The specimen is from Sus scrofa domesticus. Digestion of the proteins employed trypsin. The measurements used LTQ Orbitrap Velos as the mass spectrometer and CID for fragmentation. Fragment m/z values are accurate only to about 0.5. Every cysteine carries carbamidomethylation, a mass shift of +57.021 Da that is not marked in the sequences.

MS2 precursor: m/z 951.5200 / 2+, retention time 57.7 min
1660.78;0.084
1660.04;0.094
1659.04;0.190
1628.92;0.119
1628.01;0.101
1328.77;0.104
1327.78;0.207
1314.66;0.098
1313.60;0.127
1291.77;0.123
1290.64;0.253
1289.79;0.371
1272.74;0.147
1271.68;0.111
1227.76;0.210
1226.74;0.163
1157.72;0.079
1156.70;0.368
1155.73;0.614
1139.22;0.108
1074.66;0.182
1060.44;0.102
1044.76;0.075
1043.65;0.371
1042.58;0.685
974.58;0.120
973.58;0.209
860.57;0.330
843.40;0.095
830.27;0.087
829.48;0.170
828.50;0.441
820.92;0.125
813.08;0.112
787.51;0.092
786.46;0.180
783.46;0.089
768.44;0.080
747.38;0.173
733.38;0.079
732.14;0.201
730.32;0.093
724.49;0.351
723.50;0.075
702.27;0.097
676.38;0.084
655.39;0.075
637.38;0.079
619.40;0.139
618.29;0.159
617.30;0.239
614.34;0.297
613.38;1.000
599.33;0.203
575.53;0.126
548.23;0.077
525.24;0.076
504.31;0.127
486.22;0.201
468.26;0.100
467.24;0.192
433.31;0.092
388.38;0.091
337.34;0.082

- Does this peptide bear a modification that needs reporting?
  No reportable modification.

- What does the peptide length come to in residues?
  Residue count: 17.

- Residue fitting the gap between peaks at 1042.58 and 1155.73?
  The peaks are 113.15 apart, matching leucine or isoleucine (L/I) with residue mass 113.08.

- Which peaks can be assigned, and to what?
  388.38  y3
613.38  y5
828.50  y7
1042.58  y9
1155.73  y10
1226.74  y11
1327.78  y12
1659.04  y15
676.38  b6
747.38  b7
860.57  b8
973.58  b9
1074.66  b10
1289.79  b12
1628.01  b15
723.50  y6-H2O
655.39  y12-H2O^2
730.32  b7-NH3
843.40  b8-NH3
1271.68  b12-H2O
1272.74  b12-NH3
614.34  y5 iso1
829.48  y7 iso1
974.58  b9 iso1
1043.65  y9 iso1
1156.70  y10 iso1
1290.64  b12 iso1
1328.77  y12 iso1
1628.92  b15 iso1
1660.04  y15 iso1

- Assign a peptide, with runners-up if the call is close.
  KDPSFTALLTSQPQIQK [very high]

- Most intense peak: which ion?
  Identity of m/z 613.38: y5 - the last 5 residues (PQIQK), charge 1+.

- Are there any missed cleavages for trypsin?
  The enzyme failed to cut after K1, giving a count of 1.

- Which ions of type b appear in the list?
  b6, b7, b8, b9, b10, b12 and b15.

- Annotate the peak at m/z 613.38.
  m/z 613.38 is y5: the last 5 residues (PQIQK), charge 1+.